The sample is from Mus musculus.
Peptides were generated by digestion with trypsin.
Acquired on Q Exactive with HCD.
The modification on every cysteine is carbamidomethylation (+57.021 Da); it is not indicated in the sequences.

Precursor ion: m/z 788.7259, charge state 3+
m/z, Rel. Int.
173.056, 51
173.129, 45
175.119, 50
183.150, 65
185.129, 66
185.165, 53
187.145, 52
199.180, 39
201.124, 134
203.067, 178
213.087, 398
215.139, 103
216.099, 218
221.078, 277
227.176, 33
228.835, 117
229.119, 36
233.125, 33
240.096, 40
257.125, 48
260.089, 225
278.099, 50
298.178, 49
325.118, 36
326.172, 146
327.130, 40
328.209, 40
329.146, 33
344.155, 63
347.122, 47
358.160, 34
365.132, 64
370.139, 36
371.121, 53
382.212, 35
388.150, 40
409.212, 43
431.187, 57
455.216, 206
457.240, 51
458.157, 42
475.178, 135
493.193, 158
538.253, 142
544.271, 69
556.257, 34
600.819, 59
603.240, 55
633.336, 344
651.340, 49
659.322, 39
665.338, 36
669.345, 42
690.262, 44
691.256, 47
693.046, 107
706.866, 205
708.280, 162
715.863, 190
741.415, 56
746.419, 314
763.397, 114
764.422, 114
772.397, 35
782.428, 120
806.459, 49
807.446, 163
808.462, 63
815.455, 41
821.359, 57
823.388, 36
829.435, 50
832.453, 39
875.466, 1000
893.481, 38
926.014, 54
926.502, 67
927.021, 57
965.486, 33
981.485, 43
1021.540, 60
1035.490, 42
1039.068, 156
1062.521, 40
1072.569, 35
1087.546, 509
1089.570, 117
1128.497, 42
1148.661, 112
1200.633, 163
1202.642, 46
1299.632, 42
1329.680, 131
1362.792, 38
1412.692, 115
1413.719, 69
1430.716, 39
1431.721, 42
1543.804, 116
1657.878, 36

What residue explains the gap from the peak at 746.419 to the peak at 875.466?
The gap amounts to 129.047; the matching residue is glutamate (E) at residue mass 129.043.

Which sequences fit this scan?
FRTIDIEPDIETLLSQQSGN[Deamidated]S (98%)

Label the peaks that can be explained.
875.466 [b7] | 1087.546 [b9] | 213.087 [int PD] | 633.336 [b5] | 746.419 [b6] | 221.078 [y2] | 260.089 [y3-H2O] | 216.099 [int SQ] | 455.216 [int DIEP] | 706.866 [b12-H2O²⁺] | 715.863 [b12²⁺] | 203.067 [y2-H2O] | 1200.633 [b10] | 708.280 [y7] | 493.193 [y5] | 326.172 [int PDI] | 475.178 [y5-H2O] | 201.124 [int LS] | 1329.680 [b11] | 1543.804 [b13] | 1412.692 [b12-H2O] | 763.397 [b13-H2O²⁺] | 215.139 [int TI] | 544.271 [b9²⁺] | 365.132 [y4] | 344.155 [int SQQ] | 600.819 [b10²⁺] | 431.187 [int SQQS] | 821.359 [y8] | 603.240 [y6-H2O] | 187.145 [int TI-CO] | 173.056 [int GN[Deamidated]] | 457.240 [int LSQQ] | 278.099 [y3] | 257.125 [int QQ] | 347.122 [y4-H2O] | 691.256 [y7-NH3] | 173.129 [int LS-CO] | 690.262 [y7-H2O] | 1431.721 [b12 13C] | 669.345 [int PDIETL] | 1035.490 [y10] | 388.150 [int QSGN[Deamidated]] | 1430.716 [b12] | 199.180 [int LL-CO] | 229.119 [int ID] | 665.338 [b11²⁺] | 772.397 [b13²⁺] | 358.160 [int DIE] | 227.176 [int LL]

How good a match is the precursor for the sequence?
The expected m/z is 788.7237, making the error +2.8 ppm.

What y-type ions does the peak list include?
y2, y3, y4, y5, y7, y8 and y10.

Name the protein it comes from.
Glutathione peroxidase 1 (Gpx1, P11352), residues 181 to 201.